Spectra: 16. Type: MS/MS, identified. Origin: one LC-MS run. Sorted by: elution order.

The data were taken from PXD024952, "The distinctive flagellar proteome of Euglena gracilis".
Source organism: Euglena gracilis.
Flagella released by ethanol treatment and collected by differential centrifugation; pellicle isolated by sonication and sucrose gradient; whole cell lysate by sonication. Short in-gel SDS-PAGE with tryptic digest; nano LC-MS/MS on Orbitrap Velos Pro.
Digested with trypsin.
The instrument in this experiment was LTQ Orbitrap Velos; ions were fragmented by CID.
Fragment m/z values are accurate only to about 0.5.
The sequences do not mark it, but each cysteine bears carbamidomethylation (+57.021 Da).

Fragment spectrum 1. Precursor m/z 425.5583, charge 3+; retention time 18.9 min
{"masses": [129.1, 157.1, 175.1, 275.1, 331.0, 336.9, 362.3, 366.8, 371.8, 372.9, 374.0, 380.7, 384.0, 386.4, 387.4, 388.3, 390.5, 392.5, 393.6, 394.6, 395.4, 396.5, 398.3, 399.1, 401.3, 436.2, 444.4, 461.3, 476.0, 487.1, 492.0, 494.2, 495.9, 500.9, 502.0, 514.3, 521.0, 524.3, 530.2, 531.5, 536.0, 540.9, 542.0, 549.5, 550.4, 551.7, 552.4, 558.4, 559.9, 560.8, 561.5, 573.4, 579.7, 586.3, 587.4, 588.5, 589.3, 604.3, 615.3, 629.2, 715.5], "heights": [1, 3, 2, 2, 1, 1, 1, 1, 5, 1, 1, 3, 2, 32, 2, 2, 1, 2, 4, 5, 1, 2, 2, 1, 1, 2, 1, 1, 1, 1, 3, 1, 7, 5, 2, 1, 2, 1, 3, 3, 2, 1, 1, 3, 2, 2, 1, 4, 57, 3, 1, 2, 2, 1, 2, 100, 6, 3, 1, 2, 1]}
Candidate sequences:
#1 VGGASDVEVGEKK (high, 99%)
Molecular formula: C53H91N15O21 | Bond coverage: 7 of 12 | Precursor neutral mass: 1273.653 Da
Explained peaks:
275.1  y2
394.6  y7²⁺
495.9  y9²⁺
531.5  y10²⁺
559.9  y11²⁺
588.5  y12²⁺
157.1  b2
436.2  b10²⁺

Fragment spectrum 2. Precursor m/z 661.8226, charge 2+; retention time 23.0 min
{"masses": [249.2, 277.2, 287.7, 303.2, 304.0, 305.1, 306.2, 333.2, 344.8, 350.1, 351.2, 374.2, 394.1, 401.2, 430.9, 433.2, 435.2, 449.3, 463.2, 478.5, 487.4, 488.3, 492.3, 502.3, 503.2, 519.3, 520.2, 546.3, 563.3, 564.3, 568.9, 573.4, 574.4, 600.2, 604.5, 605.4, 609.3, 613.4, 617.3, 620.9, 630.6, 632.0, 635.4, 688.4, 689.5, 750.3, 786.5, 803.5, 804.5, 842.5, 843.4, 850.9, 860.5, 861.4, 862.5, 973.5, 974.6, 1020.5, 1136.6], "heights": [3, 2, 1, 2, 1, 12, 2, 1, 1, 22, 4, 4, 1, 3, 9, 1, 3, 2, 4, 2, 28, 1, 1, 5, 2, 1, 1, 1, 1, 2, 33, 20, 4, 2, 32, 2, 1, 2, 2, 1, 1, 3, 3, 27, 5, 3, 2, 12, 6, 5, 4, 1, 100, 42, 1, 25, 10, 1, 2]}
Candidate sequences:
#1 DAYIGDDAQAKR (high, 99%)
Molecular formula: C55H87N17O21 | Bond coverage: 9 of 11 | Precursor neutral mass: 1321.631 Da
Explained peaks:
303.2  y2
374.2  y3
573.4  y5
688.4  y6
803.5  y7
860.5  y8
430.9  y8²⁺
973.5  y9
487.4  y9²⁺
1136.6  y10
568.9  y10²⁺
604.5  y11²⁺
350.1  b3
463.2  b4
635.4  b6
750.3  b7
786.5  y7-NH3
842.5  y8-H2O
617.3  b6-H2O
435.2  a4
351.2  b3+i
574.4  y5+i
689.5  y6+i
804.5  y7+i
861.4  y8+i
974.6  y9+i

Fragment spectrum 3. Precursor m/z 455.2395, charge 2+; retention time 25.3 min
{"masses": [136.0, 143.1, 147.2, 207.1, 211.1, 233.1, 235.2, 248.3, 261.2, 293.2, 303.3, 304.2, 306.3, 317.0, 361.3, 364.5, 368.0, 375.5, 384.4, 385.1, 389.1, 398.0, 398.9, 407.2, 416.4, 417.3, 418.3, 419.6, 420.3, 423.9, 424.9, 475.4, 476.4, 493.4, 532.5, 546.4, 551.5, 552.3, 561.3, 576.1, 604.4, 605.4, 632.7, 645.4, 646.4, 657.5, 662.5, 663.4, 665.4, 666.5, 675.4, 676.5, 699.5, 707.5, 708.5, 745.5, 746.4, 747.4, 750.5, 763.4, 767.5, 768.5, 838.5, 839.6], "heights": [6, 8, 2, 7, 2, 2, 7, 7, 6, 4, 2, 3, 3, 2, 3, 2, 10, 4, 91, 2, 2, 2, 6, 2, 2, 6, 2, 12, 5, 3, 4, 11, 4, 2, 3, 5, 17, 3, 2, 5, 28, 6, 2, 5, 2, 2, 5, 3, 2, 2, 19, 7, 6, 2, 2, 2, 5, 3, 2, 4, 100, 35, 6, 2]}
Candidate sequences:
#1 AAYENLTK (high, 99%)
Molecular formula: C40H64N10O14 | Bond coverage: 7 of 7 | Precursor neutral mass: 908.464 Da
Explained peaks:
147.2  y1
248.3  y2
361.3  y3
475.4  y4
604.4  y5
767.5  y6
384.4  y6²⁺
838.5  y7
419.6  y7²⁺
143.1  b2
306.3  b3
662.5  b6
763.4  b7
417.3  b4-H2O
645.4  b6-NH3
745.5  b7-H2O
746.4  b7-NH3
476.4  y4+i
605.4  y5+i
646.4  b6-NH3+i
747.4  b7-NH3+i
768.5  y6+i
839.6  y7+i

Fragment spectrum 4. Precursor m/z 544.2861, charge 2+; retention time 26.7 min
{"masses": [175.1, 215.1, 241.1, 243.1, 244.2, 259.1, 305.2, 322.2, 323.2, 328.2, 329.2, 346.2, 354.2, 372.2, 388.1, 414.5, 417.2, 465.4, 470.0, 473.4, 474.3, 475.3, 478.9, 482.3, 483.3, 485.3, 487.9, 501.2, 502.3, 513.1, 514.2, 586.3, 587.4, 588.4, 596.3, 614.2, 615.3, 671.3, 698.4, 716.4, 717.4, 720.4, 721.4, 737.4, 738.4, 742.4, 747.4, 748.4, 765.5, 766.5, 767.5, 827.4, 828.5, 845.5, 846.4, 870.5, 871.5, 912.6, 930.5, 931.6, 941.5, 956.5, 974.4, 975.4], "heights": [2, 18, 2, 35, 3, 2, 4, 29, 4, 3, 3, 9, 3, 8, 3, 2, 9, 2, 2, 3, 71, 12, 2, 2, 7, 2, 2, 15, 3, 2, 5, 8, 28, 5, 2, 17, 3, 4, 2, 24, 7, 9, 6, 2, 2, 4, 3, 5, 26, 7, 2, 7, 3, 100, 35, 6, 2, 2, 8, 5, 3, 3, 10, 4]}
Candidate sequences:
#1 IEEELGAQAK (high, 99%)
Molecular formula: C46H78N12O18 | Bond coverage: 9 of 9 | Precursor neutral mass: 1086.558 Da
Explained peaks:
346.2  y3
417.2  y4
474.3  y5
587.4  y6
716.4  y7
845.5  y8
974.4  y9
243.1  b2
372.2  b3
501.2  b4
614.2  b5
671.3  b6
742.4  b7
870.5  b8
941.5  b9
328.2  y3-H2O
329.2  y3-NH3
698.4  y7-H2O
827.4  y8-H2O
956.5  y9-H2O
354.2  b3-H2O
483.3  b4-H2O
596.3  b5-H2O
215.1  a2
586.3  a5
475.3  y5+i
502.3  b4+i
588.4  y6+i
615.3  b5+i
717.4  y7+i
846.4  y8+i
871.5  b8+i
975.4  y9+i

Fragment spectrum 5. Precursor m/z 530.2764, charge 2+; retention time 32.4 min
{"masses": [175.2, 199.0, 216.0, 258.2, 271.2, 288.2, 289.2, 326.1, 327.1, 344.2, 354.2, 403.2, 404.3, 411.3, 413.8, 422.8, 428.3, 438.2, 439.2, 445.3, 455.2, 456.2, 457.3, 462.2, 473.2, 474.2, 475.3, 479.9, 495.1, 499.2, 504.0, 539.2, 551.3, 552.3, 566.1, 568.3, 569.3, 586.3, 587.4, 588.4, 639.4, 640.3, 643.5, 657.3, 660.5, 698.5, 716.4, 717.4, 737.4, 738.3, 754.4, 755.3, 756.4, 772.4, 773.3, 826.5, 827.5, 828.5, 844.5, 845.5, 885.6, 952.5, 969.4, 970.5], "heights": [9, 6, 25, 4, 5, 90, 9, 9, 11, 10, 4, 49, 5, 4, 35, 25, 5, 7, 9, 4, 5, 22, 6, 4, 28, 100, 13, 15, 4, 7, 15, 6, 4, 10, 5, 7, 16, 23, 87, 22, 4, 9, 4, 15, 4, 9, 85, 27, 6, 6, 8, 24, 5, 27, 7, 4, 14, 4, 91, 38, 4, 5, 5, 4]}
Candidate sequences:
#1 TNQELADLR (high, 99%)
Molecular formula: C43H74N14O17 | Bond coverage: 8 of 8 | Precursor neutral mass: 1058.538 Da
Explained peaks:
175.2  y1
288.2  y2
403.2  y3
474.2  y4
587.4  y5
716.4  y6
844.5  y7
422.8  y7²⁺
479.9  y8²⁺
216.0  b2
344.2  b3
473.2  b4
586.3  b5
657.3  b6
772.4  b7
271.2  y2-NH3
826.5  y7-H2O
827.5  y7-NH3
413.8  y7-H2O²⁺
199.0  b2-NH3
326.1  b3-H2O
327.1  b3-NH3
455.2  b4-H2O
456.2  b4-NH3
568.3  b5-H2O
569.3  b5-NH3
639.4  b6-H2O
640.3  b6-NH3
754.4  b7-H2O
755.3  b7-NH3
445.3  a4
404.3  y3+i
475.3  y4+i
588.4  y5+i
717.4  y6+i
756.4  b7-NH3+i
773.3  b7+i
828.5  y7-NH3+i
845.5  y7+i

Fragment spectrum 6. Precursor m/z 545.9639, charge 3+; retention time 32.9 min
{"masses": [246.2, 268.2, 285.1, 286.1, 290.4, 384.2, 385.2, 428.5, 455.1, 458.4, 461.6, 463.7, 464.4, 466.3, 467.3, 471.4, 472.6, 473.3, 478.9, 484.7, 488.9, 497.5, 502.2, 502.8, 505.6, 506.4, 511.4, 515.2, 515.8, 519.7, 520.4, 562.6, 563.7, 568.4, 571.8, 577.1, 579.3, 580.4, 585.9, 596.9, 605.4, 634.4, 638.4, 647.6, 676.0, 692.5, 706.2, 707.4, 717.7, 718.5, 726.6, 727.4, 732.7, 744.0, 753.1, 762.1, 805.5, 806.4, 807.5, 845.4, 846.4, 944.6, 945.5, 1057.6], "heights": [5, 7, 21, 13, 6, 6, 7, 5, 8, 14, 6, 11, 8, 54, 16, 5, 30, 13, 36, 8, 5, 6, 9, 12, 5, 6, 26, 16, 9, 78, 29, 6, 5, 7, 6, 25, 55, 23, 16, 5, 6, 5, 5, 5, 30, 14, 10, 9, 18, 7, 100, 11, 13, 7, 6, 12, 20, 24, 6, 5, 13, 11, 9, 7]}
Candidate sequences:
#1 LATGTEKNELLYQR (high, 99%)
Molecular formula: C71H118N20O24 | Bond coverage: 8 of 13 | Precursor neutral mass: 1634.870 Da
Explained peaks:
466.3  y3
579.3  y4
290.4  y4²⁺
692.5  y5
596.9  y9²⁺
647.6  y10²⁺
676.0  y11²⁺
726.6  y12²⁺
484.7  y12³⁺
762.1  y13²⁺
944.6  b9
472.6  b9²⁺
1057.6  b10
585.9  b11²⁺
285.1  y2-H2O
268.2  b3-H2O
463.7  b9-H2O²⁺
520.4  b10-H2O²⁺
577.1  b11-H2O²⁺
467.3  y3+i
580.4  y4+i

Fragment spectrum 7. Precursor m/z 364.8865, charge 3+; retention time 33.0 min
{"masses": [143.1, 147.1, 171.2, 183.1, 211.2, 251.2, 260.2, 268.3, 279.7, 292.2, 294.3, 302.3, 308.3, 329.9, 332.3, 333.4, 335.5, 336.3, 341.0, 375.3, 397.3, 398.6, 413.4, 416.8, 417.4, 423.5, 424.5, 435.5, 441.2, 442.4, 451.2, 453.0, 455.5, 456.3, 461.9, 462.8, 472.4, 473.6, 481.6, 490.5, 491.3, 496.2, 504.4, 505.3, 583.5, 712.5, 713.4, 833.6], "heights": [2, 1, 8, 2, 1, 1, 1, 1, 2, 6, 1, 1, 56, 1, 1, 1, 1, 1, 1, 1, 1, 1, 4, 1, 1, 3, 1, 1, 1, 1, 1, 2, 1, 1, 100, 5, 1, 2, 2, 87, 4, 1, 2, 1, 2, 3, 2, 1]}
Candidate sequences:
#1 IGPIESHVLK (high, 99%)
Molecular formula: C50H85N13O14 | Bond coverage: 5 of 9 | Precursor neutral mass: 1091.638 Da
Explained peaks:
292.2  y5²⁺
712.5  y6
413.4  y7²⁺
461.9  y8²⁺
308.3  y8³⁺
490.5  y9²⁺
171.2  b2
453.0  y8-H2O²⁺
143.1  a2
713.4  y6+i

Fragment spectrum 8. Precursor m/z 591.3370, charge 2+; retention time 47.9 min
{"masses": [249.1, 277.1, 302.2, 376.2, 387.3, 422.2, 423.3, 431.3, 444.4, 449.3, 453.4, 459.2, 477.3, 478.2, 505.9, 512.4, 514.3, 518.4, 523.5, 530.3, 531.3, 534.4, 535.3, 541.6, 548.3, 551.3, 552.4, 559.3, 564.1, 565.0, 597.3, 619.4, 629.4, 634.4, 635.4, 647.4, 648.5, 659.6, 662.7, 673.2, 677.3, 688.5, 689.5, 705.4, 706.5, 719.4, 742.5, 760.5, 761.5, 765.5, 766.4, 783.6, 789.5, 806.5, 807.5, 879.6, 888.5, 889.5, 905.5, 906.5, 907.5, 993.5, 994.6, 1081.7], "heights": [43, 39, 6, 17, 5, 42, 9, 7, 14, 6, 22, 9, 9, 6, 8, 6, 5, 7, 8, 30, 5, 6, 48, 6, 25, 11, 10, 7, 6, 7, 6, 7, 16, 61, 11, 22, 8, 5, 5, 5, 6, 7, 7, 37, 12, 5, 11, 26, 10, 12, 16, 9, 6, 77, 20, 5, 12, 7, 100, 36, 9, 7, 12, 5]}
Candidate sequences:
#1 YIVTAVLM[Oxidation]QK (high, 99%)
Molecular formula: C54H92N12O15S | Bond coverage: 6 of 9 | Precursor neutral mass: 1180.659 Da
Explained peaks:
422.2  y3
535.3  y4
634.4  y5
705.4  y6
806.5  y7
905.5  y8
453.4  y8²⁺
277.1  b2
376.2  b3
477.3  b4
548.3  b5
647.4  b6
760.5  b7
789.5  y7-NH3
888.5  y8-NH3
444.4  y8-H2O²⁺
459.2  b4-H2O
530.3  b5-H2O
629.4  b6-H2O
742.5  b7-H2O
249.1  a2
449.3  a4
619.4  a6
423.3  y3+i
635.4  y5+i
648.5  b6+i
706.5  y6+i
761.5  b7+i
807.5  y7+i
906.5  y8+i

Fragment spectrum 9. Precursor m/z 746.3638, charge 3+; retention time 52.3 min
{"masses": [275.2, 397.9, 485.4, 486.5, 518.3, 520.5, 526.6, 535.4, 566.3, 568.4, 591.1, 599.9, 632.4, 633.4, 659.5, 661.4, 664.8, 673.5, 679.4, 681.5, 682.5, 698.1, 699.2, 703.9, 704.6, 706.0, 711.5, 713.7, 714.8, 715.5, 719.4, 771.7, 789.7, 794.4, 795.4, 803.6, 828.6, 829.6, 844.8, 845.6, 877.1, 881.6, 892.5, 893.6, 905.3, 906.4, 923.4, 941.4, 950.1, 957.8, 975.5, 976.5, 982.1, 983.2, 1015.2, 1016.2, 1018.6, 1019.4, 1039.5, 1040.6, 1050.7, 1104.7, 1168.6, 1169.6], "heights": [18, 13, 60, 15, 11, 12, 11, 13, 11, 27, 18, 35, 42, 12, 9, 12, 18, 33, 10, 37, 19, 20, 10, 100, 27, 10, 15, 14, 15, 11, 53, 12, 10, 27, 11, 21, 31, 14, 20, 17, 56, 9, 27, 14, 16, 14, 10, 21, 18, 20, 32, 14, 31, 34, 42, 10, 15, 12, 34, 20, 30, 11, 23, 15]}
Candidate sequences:
#1 HADNKIDFQEFM[Oxidation]IM[Oxidation]PIGAK (high, 99%)
Molecular formula: C99H153N25O30S2 | Bond coverage: 13 of 18 | Precursor neutral mass: 2236.070 Da
Explained peaks:
275.2  y3
485.4  y5
632.4  y6
892.5  y8
1039.5  y9
520.5  y9²⁺
1168.6  y10
957.8  y16²⁺
1015.2  y17²⁺
1050.7  y18²⁺
566.3  b5
679.4  b6
794.4  b7
397.9  b7²⁺
941.4  b8
535.4  b9²⁺
599.9  b10²⁺
673.5  b11²⁺
803.6  b13²⁺
877.1  b14²⁺
982.1  b16²⁺
486.5  y5+i
633.4  y6+i
795.4  b7+i
893.6  y8+i
1040.6  y9+i
1169.6  y10+i

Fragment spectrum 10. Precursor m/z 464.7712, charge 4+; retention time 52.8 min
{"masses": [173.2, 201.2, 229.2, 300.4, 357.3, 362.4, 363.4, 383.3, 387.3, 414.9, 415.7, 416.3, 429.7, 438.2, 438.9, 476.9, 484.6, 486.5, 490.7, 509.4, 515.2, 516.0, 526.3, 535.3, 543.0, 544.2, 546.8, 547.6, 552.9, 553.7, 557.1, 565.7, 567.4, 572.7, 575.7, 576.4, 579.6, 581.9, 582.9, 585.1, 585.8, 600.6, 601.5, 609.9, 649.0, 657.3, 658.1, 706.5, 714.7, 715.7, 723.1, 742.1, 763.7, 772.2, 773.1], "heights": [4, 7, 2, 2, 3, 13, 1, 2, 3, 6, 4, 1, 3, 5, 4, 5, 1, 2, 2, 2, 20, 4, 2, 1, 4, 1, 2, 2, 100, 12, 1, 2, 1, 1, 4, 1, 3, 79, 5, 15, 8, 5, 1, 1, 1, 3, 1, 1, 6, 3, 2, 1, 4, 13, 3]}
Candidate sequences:
#1 LSIDDLDIKDKNVLVR (high, 99%)
Molecular formula: C81H142N22O27 | Bond coverage: 6 of 15 | Precursor neutral mass: 1855.056 Da
Explained peaks:
387.3  y3
543.0  y9²⁺
362.4  y9³⁺
714.7  y12²⁺
772.2  y13²⁺
515.2  y13³⁺
552.9  y14³⁺
581.9  y15³⁺
201.2  b2
173.2  a2

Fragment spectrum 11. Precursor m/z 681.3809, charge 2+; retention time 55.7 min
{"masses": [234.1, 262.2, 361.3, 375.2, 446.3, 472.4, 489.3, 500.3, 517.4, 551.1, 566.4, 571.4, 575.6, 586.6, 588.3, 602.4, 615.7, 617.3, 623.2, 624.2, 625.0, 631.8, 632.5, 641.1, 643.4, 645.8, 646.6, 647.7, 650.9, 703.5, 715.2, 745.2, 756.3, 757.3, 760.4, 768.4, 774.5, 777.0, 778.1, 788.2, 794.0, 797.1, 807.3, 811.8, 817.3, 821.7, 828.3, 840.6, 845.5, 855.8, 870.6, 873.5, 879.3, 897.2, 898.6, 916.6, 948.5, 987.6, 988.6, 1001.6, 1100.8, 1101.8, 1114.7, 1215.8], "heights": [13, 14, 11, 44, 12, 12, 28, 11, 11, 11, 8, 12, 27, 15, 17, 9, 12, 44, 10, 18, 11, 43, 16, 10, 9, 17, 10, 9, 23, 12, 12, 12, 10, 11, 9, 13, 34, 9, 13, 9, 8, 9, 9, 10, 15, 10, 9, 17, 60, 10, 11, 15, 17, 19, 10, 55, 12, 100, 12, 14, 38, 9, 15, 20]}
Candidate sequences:
#1 NFIAAADGLQLTK (high, 99%)
Molecular formula: C61H100N16O19 | Bond coverage: 11 of 12 | Precursor neutral mass: 1360.747 Da
Explained peaks:
361.3  y3
602.4  y5
774.5  y7
845.5  y8
916.6  y9
987.6  y10
1100.8  y11
551.1  y11²⁺
262.2  b2
375.2  b3
446.3  b4
517.4  b5
588.3  b6
703.5  b7
760.4  b8
873.5  b9
1001.6  b10
1114.7  b11
1215.8  b12
472.4  y4-NH3
898.6  y9-H2O
500.3  b5-NH3
571.4  b6-NH3
234.1  a2
489.3  y4 or a5
988.6  y10+i
1101.8  y11+i

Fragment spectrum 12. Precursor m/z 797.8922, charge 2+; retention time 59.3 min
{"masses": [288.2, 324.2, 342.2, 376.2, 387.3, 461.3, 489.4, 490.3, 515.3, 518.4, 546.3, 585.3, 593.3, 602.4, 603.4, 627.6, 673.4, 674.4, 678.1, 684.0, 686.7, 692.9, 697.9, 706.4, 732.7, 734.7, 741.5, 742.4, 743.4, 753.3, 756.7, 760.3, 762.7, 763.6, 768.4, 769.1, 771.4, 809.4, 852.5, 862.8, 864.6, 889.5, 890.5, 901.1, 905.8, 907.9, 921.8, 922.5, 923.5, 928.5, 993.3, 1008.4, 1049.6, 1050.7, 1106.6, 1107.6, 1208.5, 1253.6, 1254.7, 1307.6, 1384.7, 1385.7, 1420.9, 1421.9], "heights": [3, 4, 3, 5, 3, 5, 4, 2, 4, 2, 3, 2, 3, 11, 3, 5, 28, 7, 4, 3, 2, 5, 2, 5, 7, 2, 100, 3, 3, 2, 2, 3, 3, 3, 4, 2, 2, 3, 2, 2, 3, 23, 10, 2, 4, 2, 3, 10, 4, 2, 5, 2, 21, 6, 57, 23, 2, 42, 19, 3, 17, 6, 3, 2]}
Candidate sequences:
#1 LPMFGCTDASQVLR (high, 99%)
Molecular formula: C68H111N19O21S2 | Bond coverage: 11 of 13 | Precursor neutral mass: 1593.770 Da
Explained peaks:
288.2  y2
387.3  y3
515.3  y4
602.4  y5
673.4  y6
889.5  y8
1049.6  y9
1106.6  y10
1253.6  y11
1384.7  y12
692.9  y12²⁺
741.5  y13²⁺
342.2  b3
489.4  b4
546.3  b5
706.4  b6
922.5  b8
1208.5  b11
1307.6  b12
585.3  y5-NH3
771.4  y7-NH3
324.2  b3-H2O
461.3  a4
518.4  a5
603.4  y5+i
674.4  y6+i
890.5  y8+i
923.5  b8+i
1050.7  y9+i
1107.6  y10+i
1254.7  y11+i
1385.7  y12+i

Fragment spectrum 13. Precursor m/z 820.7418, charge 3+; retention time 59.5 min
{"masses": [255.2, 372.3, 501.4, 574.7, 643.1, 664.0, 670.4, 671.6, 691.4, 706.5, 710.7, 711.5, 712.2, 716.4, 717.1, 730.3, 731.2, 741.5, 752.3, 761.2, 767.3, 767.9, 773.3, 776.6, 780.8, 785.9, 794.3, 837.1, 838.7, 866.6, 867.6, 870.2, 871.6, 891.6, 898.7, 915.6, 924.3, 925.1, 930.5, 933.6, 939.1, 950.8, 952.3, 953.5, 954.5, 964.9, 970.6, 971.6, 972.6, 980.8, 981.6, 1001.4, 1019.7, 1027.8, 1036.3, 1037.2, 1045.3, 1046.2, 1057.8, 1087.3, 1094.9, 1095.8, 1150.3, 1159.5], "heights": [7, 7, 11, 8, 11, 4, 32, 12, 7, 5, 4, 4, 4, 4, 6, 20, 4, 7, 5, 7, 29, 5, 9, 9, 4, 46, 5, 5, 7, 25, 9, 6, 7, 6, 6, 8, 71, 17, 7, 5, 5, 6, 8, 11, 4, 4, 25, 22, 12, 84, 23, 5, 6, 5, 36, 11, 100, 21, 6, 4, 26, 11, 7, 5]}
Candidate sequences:
#1 [Acetyl]-TEVELDDNAFHKQDNIFLAAK (high, 99%)
Molecular formula: C109H166N28O37 | Bond coverage: 11 of 20 | Precursor neutral mass: 2459.204 Da
Explained peaks:
891.6  y8
1019.7  y9
574.7  y10²⁺
643.1  y11²⁺
716.4  y12²⁺
866.6  y15²⁺
924.3  y16²⁺
980.8  y17²⁺
1045.3  y18²⁺
1094.9  y19²⁺
730.3  y19³⁺
773.3  y20³⁺
372.3  b3
501.4  b4
1036.3  y18-H2O²⁺
776.6  y7 or b13-H2O²⁺

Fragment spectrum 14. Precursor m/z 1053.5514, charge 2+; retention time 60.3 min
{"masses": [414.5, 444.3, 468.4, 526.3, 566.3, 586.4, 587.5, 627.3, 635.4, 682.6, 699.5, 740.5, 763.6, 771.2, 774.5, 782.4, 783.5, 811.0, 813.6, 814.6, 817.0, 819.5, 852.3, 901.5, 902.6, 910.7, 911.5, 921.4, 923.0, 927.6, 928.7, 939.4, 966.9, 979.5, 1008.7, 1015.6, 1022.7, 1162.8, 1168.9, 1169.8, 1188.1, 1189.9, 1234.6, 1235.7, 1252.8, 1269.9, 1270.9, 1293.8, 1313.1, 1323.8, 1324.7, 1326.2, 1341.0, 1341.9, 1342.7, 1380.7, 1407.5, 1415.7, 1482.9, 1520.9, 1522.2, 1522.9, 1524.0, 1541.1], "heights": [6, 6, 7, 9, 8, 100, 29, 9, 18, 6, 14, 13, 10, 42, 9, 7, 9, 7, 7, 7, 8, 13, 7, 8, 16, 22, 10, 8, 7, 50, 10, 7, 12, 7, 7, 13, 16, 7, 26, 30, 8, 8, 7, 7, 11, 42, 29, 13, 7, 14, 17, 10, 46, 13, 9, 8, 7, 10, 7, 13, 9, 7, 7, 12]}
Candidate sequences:
#1 SSIYDSLATLQNNLPGEKR (high, 99%)
Molecular formula: C90H148N26O32 | Bond coverage: 8 of 18 | Precursor neutral mass: 2105.088 Da
Explained peaks:
586.4  y5
699.5  y6
813.6  y7
927.6  y8
1168.9  y10
1269.9  y11
1341.0  y12
1541.1  y14
771.2  y14²⁺
566.3  b5
1293.8  b12
1520.9  b14
414.5  y3-H2O
682.6  y6-NH3
1252.8  y11-NH3
1323.8  y12-NH3
1522.9  y14-H2O
1524.0  y14-NH3
635.4  b6-H2O
819.5  b8-H2O
1162.8  b11-NH3
966.9  y17²⁺ or b18²⁺
587.5  y5+i
928.7  y8+i
1270.9  y11+i
1341.9  y12+i

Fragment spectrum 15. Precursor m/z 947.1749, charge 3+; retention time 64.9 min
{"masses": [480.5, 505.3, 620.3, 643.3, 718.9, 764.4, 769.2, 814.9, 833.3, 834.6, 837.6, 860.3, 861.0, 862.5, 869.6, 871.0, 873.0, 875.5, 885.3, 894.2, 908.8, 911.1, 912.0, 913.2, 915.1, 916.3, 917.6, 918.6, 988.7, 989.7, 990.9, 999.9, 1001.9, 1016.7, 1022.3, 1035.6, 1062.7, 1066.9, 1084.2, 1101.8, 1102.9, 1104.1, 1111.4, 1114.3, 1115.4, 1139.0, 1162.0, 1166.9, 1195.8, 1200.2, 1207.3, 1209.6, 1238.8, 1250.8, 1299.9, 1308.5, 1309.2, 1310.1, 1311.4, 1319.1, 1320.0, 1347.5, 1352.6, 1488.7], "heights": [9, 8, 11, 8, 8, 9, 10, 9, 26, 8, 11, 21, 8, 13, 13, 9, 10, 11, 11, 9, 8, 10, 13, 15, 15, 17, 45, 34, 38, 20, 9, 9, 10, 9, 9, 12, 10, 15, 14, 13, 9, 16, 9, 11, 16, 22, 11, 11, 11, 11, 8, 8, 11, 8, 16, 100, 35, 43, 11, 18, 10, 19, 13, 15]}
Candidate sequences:
#1 HSPELAQVVVDAGAINHLAPLITSSDGK (high, 99%)
Molecular formula: C124H203N35O41 | Bond coverage: 11 of 27 | Precursor neutral mass: 2838.503 Da
Explained peaks:
917.6  y9
988.7  y10
1101.8  y11
1238.8  y12
769.2  y15²⁺
833.3  y17²⁺
1139.0  y23²⁺
1308.5  y26²⁺
862.5  b8
1319.1  b26²⁺
1347.5  b27²⁺
861.0  b17-H2O²⁺
1102.9  y11+i

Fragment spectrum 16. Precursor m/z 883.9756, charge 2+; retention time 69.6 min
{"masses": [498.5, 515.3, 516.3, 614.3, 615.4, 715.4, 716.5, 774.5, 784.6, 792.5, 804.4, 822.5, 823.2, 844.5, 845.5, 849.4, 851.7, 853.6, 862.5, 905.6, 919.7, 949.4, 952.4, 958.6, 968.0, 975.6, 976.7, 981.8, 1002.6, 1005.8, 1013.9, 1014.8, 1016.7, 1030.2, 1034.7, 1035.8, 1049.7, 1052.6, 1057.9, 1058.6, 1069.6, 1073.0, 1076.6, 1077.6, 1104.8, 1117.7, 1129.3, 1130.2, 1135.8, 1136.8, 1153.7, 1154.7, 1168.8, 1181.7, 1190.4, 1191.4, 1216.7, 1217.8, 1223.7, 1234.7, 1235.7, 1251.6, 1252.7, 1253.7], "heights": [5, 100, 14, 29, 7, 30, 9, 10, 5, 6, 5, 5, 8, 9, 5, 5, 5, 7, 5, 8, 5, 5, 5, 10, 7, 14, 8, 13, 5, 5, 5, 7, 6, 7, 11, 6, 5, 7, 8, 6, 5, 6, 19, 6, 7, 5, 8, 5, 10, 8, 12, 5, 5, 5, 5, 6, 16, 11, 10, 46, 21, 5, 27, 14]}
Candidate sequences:
#1 LVETTFTLFTVPEGGR (fairly high, 90%)
Molecular formula: C81H127N19O25 | Bond coverage: 7 of 15 | Precursor neutral mass: 1765.937 Da
Explained peaks:
515.3  y5
614.3  y6
715.4  y7
862.5  y8
975.6  y9
1076.6  y10
1223.7  y11
792.5  b7
905.6  b8
1052.6  b9
1153.7  b10
1252.7  b11
844.5  y8-H2O
774.5  b7-H2O
1034.7  b9-H2O
1234.7  b11-H2O
615.4  y6+i
716.5  y7+i
976.7  y9+i
1035.8  b9-H2O+i
1077.6  y10+i
1154.7  b10+i
1235.7  b11-H2O+i
1253.7  b11+i